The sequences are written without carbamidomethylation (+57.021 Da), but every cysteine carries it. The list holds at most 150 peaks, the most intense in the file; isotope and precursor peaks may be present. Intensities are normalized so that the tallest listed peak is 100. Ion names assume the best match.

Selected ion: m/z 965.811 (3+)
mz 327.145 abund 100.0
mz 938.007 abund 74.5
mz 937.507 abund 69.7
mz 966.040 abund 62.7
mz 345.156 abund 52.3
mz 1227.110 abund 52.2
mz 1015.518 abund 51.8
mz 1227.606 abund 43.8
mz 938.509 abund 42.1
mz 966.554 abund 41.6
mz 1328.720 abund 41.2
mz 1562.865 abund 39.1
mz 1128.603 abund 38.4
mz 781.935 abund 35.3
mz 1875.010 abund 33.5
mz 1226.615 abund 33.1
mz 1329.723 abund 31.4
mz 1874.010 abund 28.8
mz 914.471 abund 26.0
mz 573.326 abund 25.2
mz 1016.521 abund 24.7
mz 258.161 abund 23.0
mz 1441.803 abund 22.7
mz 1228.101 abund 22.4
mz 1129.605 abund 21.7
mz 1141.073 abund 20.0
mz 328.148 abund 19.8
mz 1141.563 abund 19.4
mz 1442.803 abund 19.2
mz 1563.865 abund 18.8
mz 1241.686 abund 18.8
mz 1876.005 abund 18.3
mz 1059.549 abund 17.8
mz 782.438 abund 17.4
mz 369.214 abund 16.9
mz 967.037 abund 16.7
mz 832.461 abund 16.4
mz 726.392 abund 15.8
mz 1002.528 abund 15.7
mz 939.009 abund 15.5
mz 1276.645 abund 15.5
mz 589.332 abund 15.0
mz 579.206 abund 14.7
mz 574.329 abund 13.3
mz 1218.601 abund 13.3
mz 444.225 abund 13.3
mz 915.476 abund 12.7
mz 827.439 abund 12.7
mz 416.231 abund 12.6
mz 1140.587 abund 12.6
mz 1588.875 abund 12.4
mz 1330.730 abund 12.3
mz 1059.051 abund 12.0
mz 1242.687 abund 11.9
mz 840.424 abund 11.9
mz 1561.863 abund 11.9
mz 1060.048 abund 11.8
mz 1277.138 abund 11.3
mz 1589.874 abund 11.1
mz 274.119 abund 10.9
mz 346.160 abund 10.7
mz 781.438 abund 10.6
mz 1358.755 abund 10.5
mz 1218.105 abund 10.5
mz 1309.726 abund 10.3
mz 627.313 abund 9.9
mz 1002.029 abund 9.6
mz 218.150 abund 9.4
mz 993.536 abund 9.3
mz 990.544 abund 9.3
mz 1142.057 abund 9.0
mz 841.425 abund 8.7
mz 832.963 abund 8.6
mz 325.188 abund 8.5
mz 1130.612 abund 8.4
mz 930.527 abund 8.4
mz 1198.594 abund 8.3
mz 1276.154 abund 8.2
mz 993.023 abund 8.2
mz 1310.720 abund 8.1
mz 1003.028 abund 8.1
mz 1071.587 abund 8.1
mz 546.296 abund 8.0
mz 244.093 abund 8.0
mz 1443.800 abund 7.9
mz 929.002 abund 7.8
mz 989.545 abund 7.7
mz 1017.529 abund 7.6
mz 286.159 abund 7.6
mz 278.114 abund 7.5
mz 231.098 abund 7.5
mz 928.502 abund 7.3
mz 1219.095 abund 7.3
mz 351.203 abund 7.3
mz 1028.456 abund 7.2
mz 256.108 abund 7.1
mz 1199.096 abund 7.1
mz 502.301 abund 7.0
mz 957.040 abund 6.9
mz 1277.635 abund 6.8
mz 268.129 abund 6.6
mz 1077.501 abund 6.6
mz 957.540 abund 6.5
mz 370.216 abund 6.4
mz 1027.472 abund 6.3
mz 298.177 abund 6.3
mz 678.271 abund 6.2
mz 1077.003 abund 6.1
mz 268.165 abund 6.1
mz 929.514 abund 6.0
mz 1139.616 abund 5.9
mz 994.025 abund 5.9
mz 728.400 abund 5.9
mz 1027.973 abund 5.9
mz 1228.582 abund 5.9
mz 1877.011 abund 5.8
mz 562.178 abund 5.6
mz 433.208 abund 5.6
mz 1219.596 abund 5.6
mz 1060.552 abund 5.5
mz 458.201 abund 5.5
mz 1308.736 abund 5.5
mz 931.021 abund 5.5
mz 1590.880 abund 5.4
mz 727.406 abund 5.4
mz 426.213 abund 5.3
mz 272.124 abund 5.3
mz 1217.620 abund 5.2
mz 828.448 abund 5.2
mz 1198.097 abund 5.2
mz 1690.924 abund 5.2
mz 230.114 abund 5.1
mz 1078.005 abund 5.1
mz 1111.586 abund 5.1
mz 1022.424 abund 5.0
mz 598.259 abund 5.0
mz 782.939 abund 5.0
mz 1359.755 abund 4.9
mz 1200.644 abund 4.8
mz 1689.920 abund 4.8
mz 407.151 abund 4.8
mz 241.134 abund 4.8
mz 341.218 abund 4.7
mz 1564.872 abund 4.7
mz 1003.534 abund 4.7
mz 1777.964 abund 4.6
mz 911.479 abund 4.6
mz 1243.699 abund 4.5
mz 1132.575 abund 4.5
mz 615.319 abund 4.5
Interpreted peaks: y2 +AK = 218.15, y5 +GNI = 502.30, y6 +S = 589.33, y7 +H = 726.39, y8 +T = 827.44, y9 +S = 914.47, y10 +T = 1015.52, y11 +L = 1128.60, y12 +L = 1241.69, y13 +S = 1328.72, y14 +L = 1441.80, y15 +F = 1588.88, y16 +T = 1689.92, y18 +PS = 1874.01, y18(2+) = 937.51, y19(2+) +E = 1002.03, y20(2+) +N = 1059.05, y21(2+) +Y = 1140.59, y22(2+) +D = 1198.10, y23(2+) +G = 1226.62, b3 +ASW = 345.16, b4 +V = 444.23, b9 = 1022.42, y11-NH3 = 1111.59, y18-H2O(2+) = 928.50, y19-H2O(2+) = 993.02, b3-H2O = 327.15, b4-H2O = 426.21, b6-H2O = 598.26, a4 = 416.23, internal-NE = 244.09, internal-SW-H2O = 256.11, internal-WV-CO = 258.16, internal-VGD = 272.12, internal-SW = 274.12, internal-YN = 278.11, internal-WV = 286.16, internal-YNE = 407.15, internal-PSTF = 433.21, internal-WVGD = 458.20, internal-PSTFL = 546.30, b3-H2O M+1 = 328.15, b3 M+1 = 346.16, y7 M+1 = 727.41, y8 M+1 = 828.45, y9 M+1 = 915.48, y18-H2O(2+) M+1 = 929.00, y18-H2O(2+) M+2 = 929.51, y18(2+) M+1 = 938.01, y18(2+) M+2 = 938.51, y18(2+) M+3 = 939.01, y19-H2O(2+) M+1 = 993.54, y19-H2O(2+) M+2 = 994.03, y19(2+) M+1 = 1002.53, y19(2+) M+2 = 1003.03, y19(2+) M+3 = 1003.53, y10 M+1 = 1016.52, y10 M+2 = 1017.53, y20(2+) M+1 = 1059.55, y20(2+) M+2 = 1060.05, y20(2+) M+3 = 1060.55, y11 M+1 = 1129.61, y11 M+2 = 1130.61, y21(2+) M+1 = 1141.07, y21(2+) M+2 = 1141.56, y21(2+) M+3 = 1142.06, y22(2+) M+1 = 1198.59, y22(2+) M+2 = 1199.10, y23(2+) M+1 = 1227.11, y23(2+) M+2 = 1227.61, y23(2+) M+3 = 1228.10, y12 M+1 = 1242.69, y12 M+2 = 1243.70, y13 M+1 = 1329.72, y13 M+2 = 1330.73, y14 M+1 = 1442.80, y14 M+2 = 1443.80, y15 M+1 = 1589.87, y15 M+2 = 1590.88, y16 M+1 = 1690.92, y18 M+1 = 1875.01, y18 M+2 = 1876.01, y18 M+3 = 1877.01
Best hit: ASWVGDYNEPSTFLSLLTSTHSGNIAK
Certainty: secure
Other candidates: none
PTMs: none
Elemental formula: C129H195N33O43
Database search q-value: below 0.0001
Species: Photorhabdus laumondii

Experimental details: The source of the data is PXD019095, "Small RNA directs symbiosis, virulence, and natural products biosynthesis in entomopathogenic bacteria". Sample organism: Photorhabdus laumondii. Proteolysis was carried out with trypsin. Note that the instrument was Q Exactive.